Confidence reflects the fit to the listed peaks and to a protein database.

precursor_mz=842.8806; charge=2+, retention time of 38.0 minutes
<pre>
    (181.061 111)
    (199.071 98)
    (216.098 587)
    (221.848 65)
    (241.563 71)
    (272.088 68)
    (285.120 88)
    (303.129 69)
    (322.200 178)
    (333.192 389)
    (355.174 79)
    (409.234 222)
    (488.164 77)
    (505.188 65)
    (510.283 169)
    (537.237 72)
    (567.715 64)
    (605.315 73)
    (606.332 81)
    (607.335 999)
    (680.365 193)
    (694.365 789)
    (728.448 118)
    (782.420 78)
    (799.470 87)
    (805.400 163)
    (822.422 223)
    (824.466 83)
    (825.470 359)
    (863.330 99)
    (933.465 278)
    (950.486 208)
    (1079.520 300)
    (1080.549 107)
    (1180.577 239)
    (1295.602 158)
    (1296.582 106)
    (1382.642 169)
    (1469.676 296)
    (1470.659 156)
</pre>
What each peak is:
322.200,y4
409.234,y5 +S
510.283,y6 +T
607.335,y7 +P
694.365,y8 +S
822.422,y9 +Q
950.486,y10 +Q
1079.520,y11 +E
1180.577,y12 +T
1295.602,y13 +D
1382.642,y14 +S
1469.676,y15 +S
216.098,b2 +SQ
303.129,b3 +S
505.188,b5 +SD
863.330,b8 +TEQ
805.400,y9-17
933.465,y10-17
199.071,b2-17
285.120,b3-18
488.164,b5-17
Candidate: SQSSDTEQQSPTSGGGK[Label:2H(4)]
Est. probability: 99%
Modified residues: a SILAC label on K17; Error: -1.1 ppm; Explained intensity: 70%; Bond coverage: 12 of 16; Precursor neutral mass: 1683.747 Da; Order taken from the database: S1-Q2, G14-K17

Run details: This one is from Homo sapiens. The sample: strain: HEK293T; material: cells; extract: FLAG pull-down of PP7-tagged RNA. The protein sample was treated with trypsin for digestion. The fragmentation method was HCD, and the measurements were made on Orbitrap Fusion.